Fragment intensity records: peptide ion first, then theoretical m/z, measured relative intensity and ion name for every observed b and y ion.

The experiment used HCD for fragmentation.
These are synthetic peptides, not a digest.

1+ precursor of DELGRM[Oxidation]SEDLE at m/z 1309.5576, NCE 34
245.077 30 b2
358.161 17 b3
571.283 83 b5
718.319 9 b6
805.351 9 b7
934.393 22 b8
952.404 9 y8
1049.420 100 b9
1065.488 26 y9
1162.505 13 b10
1194.531 43 y10

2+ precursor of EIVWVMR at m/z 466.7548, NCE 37
175.119 43 y1
243.134 17 b2
306.159 27 y2
405.228 58 y3
591.307 100 y4
690.376 61 y5
803.460 2 y6

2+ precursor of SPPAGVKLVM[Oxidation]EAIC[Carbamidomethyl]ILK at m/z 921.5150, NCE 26
147.113 15 y1
185.092 15 b2
260.197 45 y2
282.145 10 b3
410.203 10 b5
509.272 40 b6
533.312 35 y4
637.367 10 b7
646.396 5 y5
655.363 5 b13²⁺
717.433 10 y6
735.378 50 b14²⁺
750.451 15 b8
791.920 50 b15²⁺
829.473 100 y15²⁺
848.462 35 b16²⁺
849.519 25 b9
877.999 25 y16²⁺
993.511 10 y8
1092.579 10 y9
1205.663 30 y10
1309.718 30 b13
1333.758 15 y11

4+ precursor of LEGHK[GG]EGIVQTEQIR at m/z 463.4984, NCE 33
175.119 38 y1
243.134 18 b2
288.203 27 y2
300.155 3 b3
323.680 3 y5²⁺
404.701 3 b6²⁺
416.262 98 y3
433.212 8 b7²⁺
436.230 3 b11³⁺
437.214 11 b4
489.754 27 b8²⁺
539.288 13 b9²⁺
545.304 66 y4
603.317 5 b10²⁺
646.352 100 y5
679.352 7 b5
718.362 3 b12²⁺
774.410 11 y6
808.395 9 b6
865.416 20 b7
978.500 20 b8
1077.569 5 b9

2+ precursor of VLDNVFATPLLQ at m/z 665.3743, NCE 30
147.076 100 y1
213.160 6 b2
260.160 52 y2
328.187 4 b3
442.230 12 b4
470.297 45 y4
541.298 14 b5
571.345 13 y5
688.366 3 b6
759.404 5 b7
789.451 3 y7
860.451 13 b8
1070.588 5 b10

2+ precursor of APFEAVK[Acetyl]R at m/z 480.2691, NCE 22
169.097 20 b2
175.119 4 y1
316.166 8 b3
345.224 7 y2
396.224 20 y6²⁺
444.293 12 y3
444.751 100 y7²⁺
515.330 28 y4
516.245 4 b5
615.314 1 b6
644.373 23 y5
785.419 1 b7
791.441 45 y6
888.494 3 y7

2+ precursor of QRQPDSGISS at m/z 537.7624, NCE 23
106.050 23 y1
193.082 100 y2
285.167 44 b2
306.166 3 y3
363.187 2 y4
385.183 18 b7²⁺
413.226 10 b3
441.725 72 b8²⁺
450.219 3 y5
473.733 8 y9²⁺
485.241 79 b9²⁺
625.305 7 b5
662.299 7 y7
712.337 7 b6
769.359 31 b7
790.358 18 y8
882.443 92 b8
946.459 80 y9
969.475 90 b9

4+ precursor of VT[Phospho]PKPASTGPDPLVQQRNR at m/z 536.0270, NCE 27
175.119 2 y1
281.090 12 b2
337.533 6 y8³⁺
381.183 2 b7²⁺
400.728 2 y6²⁺
408.227 35 y10³⁺
427.234 15 y11³⁺
431.707 2 b8²⁺
457.270 2 y7²⁺
460.916 4 y12³⁺
505.796 100 y8²⁺
545.957 7 y15³⁺
563.310 19 y9²⁺
588.655 2 y16³⁺
611.836 66 y10²⁺
621.006 19 y17³⁺
640.347 50 y11²⁺
681.344 7 y18³⁺
690.871 13 y12²⁺
734.387 6 y13²⁺
761.359 4 b7
769.905 2 y14²⁺
818.432 31 y15²⁺
862.407 2 b8
919.428 6 b9

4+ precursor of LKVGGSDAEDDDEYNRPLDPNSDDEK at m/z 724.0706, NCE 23
147.113 2 y1
242.186 18 b2
276.155 14 y2
329.182 2 b7²⁺
341.255 4 b3
364.701 6 b8²⁺
391.182 4 y3
398.276 2 b4
402.672 48 y7²⁺
429.222 12 b9²⁺
460.186 8 y8²⁺
486.735 16 b10²⁺
506.209 2 y4
521.574 4 y13³⁺
544.249 22 b11²⁺
565.254 6 y10²⁺
588.927 4 b16³⁺
593.241 12 y5
601.762 26 b12²⁺
602.931 2 y15³⁺
643.305 14 y11²⁺
657.357 14 b7
666.284 16 b13²⁺
679.615 4 y17³⁺
697.315 6 b19³⁺
700.326 56 y12²⁺
707.284 8 y6
728.394 24 b8
747.815 4 b14²⁺
781.858 100 y13²⁺
804.337 46 y7
846.379 40 y14²⁺
857.436 20 b9
882.887 8 b16²⁺
884.699 6 y24³⁺
903.892 40 y15²⁺
919.364 8 y8
961.406 24 y16²⁺
972.463 10 b10
987.956 4 b18²⁺
1018.919 40 y17²⁺
1045.469 30 b19²⁺
1083.441 10 y18²⁺
1087.490 6 b11
1129.501 2 y10
1202.517 6 b12
1331.560 6 b13

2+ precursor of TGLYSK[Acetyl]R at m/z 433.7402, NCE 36
159.076 26 b2
175.119 24 y1
272.160 6 b3
298.164 3 y4²⁺
345.224 6 y2
432.257 54 y3
595.320 100 y4
708.404 20 y5
765.425 25 y6

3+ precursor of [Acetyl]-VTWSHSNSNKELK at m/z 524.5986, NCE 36
130.602 2 y2²⁺
147.113 49 y1
243.134 11 b2
260.197 59 y2
389.239 12 y3
460.246 5 y8²⁺
517.334 10 y4
528.775 61 y9²⁺
572.291 100 y10²⁺
631.377 8 y5
665.331 39 y11²⁺
715.855 80 y12²⁺
718.409 14 y6
832.452 20 y7
919.484 57 y8
1056.543 14 y9
1143.575 20 y10

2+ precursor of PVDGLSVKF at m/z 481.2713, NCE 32
166.086 32 y1
197.128 50 b2
294.181 100 y2
312.155 54 b3
369.177 34 b4
393.250 15 y3
480.282 17 y4
482.261 18 b5
569.293 34 b6
650.387 29 y6
765.414 85 y7
864.483 47 y8

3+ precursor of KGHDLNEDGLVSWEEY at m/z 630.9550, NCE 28
182.081 100 y1
311.124 10 y2
438.210 2 b4
440.166 2 y3
455.207 2 b8²⁺
483.717 8 b9²⁺
540.259 32 b10²⁺
551.294 3 b5
589.794 23 b11²⁺
633.310 31 b12²⁺
726.349 9 b13²⁺
790.871 22 b14²⁺
794.379 4 b7
855.392 14 b15²⁺
909.406 4 b8
966.428 8 b9
1079.512 22 b10
1178.580 17 b11
1265.612 11 b12